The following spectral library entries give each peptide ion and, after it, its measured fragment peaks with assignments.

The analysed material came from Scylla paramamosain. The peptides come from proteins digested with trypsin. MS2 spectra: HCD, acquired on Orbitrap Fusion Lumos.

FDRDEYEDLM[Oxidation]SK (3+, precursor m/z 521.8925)
102.06:17.3 = imm. E
110.07:45.2
120.08:77.0 = imm. F
127.09:25.5
129.10:33.2 = y1-H2O+
136.08:100.0 = imm. Y
147.11:13.6 = y1+
158.09:11.8
166.09:20.6
171.15:33.2
173.13:10.4
175.12:60.8
178.30:26.8
183.15:16.0
201.12:13.9
233.10:14.2
234.14:17.0 = y2+
261.09:41.9
317.18:12.5 = y3-CH4SO+
327.20:13.3
365.15:10.3
367.17:10.0
381.18:10.5 = y3+
385.26:12.9
391.20:21.3
398.72:21.3
399.67:21.3
408.16:12.1
504.22:16.5
505.21:56.1
534.23:18.0 = b4+
545.29:14.4 = y5-CH4SO+
609.29:13.2 = y5+
615.14:11.9
635.28:29.2 = a5+
663.27:45.4 = b5+
761.45:11.7
826.34:11.6 = b6+
832.46:14.7
844.25:12.6
ID confidence: confident, 99%

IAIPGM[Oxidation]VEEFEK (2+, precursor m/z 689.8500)
102.06:14.9 = imm. E
110.07:90.8
120.08:47.0 = imm. F
127.09:20.6
129.10:34.1 = y1-H2O+
130.09:17.6 = y1-NH3+
136.08:46.3
143.12:14.9
147.11:23.3 = y1+
155.08:22.6
157.13:58.4 = a2+
175.12:45.6
178.30:46.9
185.13:100.0 = b2+
197.13:16.2
198.12:11.4
201.12:12.4
238.12:27.1
244.09:17.6
258.14:16.2 = y2-H2O+
276.16:12.4 = y2+
302.12:37.5 = PGM[Oxidation] internal
401.19:16.0 = PGM[Oxidation]V internal
423.22:25.3 = y3+
466.23:16.3
509.25:15.4 = y9-CH4SO++
541.25:17.2 = y9++
552.27:21.7 = y4+
595.27:14.7
659.27:15.3 = PGM[Oxidation]VEE internal
681.31:27.2 = y5+
704.32:17.1
780.38:16.1 = y6+
841.38:14.2
863.41:12.2 = y7-CH4SO+
871.38:11.9
920.44:44.1 = y8-CH4SO+
984.43:14.8 = y8+
1017.49:68.3 = y9-CH4SO+
1081.49:17.4 = y9+
ID confidence: confident, 99%